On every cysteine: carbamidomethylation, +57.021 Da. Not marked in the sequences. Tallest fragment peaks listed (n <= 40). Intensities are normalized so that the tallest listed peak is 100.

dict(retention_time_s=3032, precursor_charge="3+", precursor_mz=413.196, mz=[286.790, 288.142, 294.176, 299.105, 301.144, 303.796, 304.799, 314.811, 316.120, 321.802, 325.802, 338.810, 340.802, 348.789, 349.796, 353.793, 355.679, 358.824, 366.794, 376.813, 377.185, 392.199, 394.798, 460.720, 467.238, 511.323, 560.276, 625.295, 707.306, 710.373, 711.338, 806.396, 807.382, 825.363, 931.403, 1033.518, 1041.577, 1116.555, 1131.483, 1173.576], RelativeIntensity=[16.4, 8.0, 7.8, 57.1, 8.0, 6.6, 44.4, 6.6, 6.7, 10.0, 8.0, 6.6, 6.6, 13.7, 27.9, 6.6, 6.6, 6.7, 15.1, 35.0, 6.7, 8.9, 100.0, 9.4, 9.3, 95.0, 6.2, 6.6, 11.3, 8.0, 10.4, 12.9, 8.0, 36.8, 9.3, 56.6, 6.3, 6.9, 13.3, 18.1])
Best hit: GM[Oxidation]LNVM[Oxidation]EHFK 0.90
PTMs: oxidation on M2 and oxidation on M6 | Elemental formula: C53H84N14O16S2 | Calculated monoisotopic mass: 1236.5631 Da | Intensity explained: 14% | Bond coverage: 6 of 9 | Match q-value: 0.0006 | Observed mass: 1236.566 Da | Stretches of unproven order: G1-M2, E7-H8, F9-K10
Peaks accounted for: y2 at 294.176, y4 at 560.276, y5 at 707.306, y6 at 806.396, y7^2 at 460.720, y8 at 1033.518

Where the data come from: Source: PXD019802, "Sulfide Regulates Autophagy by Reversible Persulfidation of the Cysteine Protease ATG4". The sample is from Arabidopsis thaliana. Recorded for this sample: genotype: wild type; material: leaf; treatment: abscisic acid; time: 3 h; medium: soil; extract: persulfidated proteins (tag-switch, streptavidin enrichment). Digestion of the proteins employed trypsin. The mass spectrometer used for acquisition was TripleTOF 5600.